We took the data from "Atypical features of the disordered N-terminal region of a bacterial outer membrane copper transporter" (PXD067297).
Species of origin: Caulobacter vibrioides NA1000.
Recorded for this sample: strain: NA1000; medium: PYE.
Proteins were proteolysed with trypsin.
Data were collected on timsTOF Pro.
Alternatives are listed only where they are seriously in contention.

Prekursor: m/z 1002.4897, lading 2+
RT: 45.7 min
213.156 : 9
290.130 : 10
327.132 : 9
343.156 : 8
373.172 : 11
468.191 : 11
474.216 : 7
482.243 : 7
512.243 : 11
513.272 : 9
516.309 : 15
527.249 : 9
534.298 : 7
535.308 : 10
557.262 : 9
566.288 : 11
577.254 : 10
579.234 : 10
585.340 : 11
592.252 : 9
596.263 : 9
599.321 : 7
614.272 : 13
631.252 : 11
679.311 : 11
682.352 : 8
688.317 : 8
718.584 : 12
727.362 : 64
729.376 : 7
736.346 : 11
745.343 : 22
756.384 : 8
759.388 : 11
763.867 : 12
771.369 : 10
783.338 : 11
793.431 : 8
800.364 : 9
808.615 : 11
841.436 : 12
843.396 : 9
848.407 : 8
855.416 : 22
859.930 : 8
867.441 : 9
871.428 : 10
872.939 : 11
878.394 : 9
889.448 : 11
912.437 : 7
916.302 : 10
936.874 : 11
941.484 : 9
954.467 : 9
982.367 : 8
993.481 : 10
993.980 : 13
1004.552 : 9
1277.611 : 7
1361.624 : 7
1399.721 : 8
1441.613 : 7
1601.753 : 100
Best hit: LNDPSSIQGGFNSGNLLVGD
ID confidence: fairly high, 90%
Modified residues: none; Formula: C85H134N24O32; Precursor error: +2.6 ppm; Share of listed intensity explained: 39%; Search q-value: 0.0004; Protein match: Vitamin B12 receptor (CCNA_01826, A0A0H3C7I0); Species: Caulobacter vibrioides
Fragment assignments: 290.130 = y3, 343.156 = b3, 516.309 = y5, 527.249 = b5, 596.263 = b6-H2O, 614.272 = b6, 727.362 = b7, 756.384 = y8-H2O, 855.416 = b8, 871.428 = y9-NH3, 912.437 = b9, 993.481 = p-H2O 2+, 993.980 = p-NH3 2+, 1277.611 = y13, 1601.753 = b16